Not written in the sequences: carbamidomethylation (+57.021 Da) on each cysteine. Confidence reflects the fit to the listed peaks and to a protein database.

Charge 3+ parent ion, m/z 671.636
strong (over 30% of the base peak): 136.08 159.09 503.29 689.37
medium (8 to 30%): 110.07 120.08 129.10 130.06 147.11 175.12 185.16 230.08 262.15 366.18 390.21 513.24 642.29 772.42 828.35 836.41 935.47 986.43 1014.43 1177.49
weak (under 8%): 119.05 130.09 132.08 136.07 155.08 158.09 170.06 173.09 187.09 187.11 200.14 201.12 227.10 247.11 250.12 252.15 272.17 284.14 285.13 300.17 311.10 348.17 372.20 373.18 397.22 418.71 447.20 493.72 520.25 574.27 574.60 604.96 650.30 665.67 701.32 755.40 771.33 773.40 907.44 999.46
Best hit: DLHFEEGWYM(ox)WLQSR
Confidence: almost certain, 99%
PTMs: oxidation on M10; Source protein: Phosphatidylcholine-sterol acyltransferase (LCAT, P04180); Residues: 308-322
Interpreted peaks: 110.07 H immonium, 120.08 F immonium, 136.08 Y immonium, 158.09 y1-NH3, 159.09 W immonium, 175.12 y1, 201.12 a2, 262.15 y2, 272.17 int WL-CO, 285.13 int HF, 300.17 int WL, 311.10 int YM(ox), 348.17 b3-H2O, 366.18 b3, 372.20 y3-H2O, 373.18 y3-NH3, 390.21 y3, 418.71 y6 2+, 447.20 int M(ox)WL, 503.29 y4, 513.24 b4, 642.29 b5, 650.30 precursor-CH4SO 3+, 689.37 y5, 771.33 b6, 828.35 b7, 836.41 y6, 935.47 y7-CH4SO, 986.43 a8, 999.46 y7, 1014.43 b8, 1177.49 b9

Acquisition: Derived from Homo sapiens. The sample: material: urine; clinical group: healthy; extract: protein fraction (ultrafiltration retentate, digested); fraction: fraction 7-9; method: LC-MS/MS, Q Exactive. Peptide fragmentation: HCD.